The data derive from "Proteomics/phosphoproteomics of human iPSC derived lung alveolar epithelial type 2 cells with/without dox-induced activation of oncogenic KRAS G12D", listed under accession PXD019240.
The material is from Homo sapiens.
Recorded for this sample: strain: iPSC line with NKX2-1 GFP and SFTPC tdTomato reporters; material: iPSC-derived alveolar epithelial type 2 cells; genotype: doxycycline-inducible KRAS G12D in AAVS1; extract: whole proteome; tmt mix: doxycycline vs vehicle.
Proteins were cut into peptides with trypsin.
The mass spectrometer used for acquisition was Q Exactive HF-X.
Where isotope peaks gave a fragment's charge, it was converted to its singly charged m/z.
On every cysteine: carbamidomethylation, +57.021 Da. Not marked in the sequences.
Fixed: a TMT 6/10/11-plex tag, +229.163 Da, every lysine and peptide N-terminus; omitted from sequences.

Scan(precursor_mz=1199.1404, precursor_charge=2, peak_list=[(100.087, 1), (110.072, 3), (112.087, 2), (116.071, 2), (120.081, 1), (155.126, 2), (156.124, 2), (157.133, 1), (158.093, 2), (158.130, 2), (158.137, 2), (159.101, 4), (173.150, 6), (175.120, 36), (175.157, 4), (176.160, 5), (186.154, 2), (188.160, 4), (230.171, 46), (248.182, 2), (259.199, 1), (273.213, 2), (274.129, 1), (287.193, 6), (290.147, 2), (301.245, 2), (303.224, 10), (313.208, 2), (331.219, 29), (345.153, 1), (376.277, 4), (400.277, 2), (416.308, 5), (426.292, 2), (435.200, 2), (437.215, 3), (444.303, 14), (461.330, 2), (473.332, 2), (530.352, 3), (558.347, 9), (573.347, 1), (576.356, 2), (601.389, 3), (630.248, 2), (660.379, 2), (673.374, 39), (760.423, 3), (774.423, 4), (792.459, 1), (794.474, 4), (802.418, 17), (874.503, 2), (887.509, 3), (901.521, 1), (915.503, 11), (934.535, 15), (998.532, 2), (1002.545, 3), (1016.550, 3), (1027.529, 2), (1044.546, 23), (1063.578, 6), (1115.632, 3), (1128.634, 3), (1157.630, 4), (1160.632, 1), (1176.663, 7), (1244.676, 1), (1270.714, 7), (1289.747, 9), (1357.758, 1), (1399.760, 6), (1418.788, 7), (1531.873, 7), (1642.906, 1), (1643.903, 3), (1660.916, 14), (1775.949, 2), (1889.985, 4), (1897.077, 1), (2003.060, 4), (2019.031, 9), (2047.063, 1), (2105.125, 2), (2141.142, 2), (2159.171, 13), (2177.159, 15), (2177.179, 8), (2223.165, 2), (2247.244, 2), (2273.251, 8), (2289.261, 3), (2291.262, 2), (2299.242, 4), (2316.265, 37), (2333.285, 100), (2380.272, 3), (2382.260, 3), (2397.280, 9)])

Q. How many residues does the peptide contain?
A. 16 amino acid residues.

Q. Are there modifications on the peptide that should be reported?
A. Yes. What should be reported: oxidation on M12.

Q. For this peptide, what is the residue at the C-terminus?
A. R, that is, arginine.

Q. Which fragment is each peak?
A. 175.120 = y1 +R | 290.147 = y2 +D | 437.215 = y3 +F | 794.474 = y4 +K | 998.532 = y6 +GM(+15.99) | 331.219 = b1 +T | 444.303 = b2 +L | 558.347 = b3 +N | 673.374 = b4 +D | 802.418 = b5 +E | 915.503 = b6 +L | 1044.546 = b7 +E | 1157.630 = b8 +I | 1270.714 = b9 +I | 1399.760 = b10 +E | 2223.165 = b15 | 158.093 = y1-NH3 | 934.535 = y6-CH4SO | 1063.578 = y7-CH4SO | 1176.663 = y8-CH4SO | 1289.747 = y9-CH4SO | 1418.788 = y10-CH4SO | 1531.873 = y11-CH4SO | 1660.916 = y12-CH4SO | 1775.949 = y13-CH4SO | 1889.985 = y14-CH4SO | 2003.060 = y15-CH4SO | 426.292 = b2-H2O | 1897.077 = b13-CH4SO | 2159.171 = b15-CH4SO | 303.224 = a1 | 416.308 = a2 | 530.352 = a3 | 774.423 = a5 | 887.509 = a6 | 1016.550 = a7 | 2397.280 = p | 112.087 = immonium R-NH3 | 120.081 = immonium F | 230.171 = intact tag

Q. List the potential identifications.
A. TLNDELEIIEGM(+15.99)KFDR, 99%

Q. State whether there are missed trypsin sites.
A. Missed after K13; count 1.

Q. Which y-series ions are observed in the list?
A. y1, y2, y3, y4 and y6.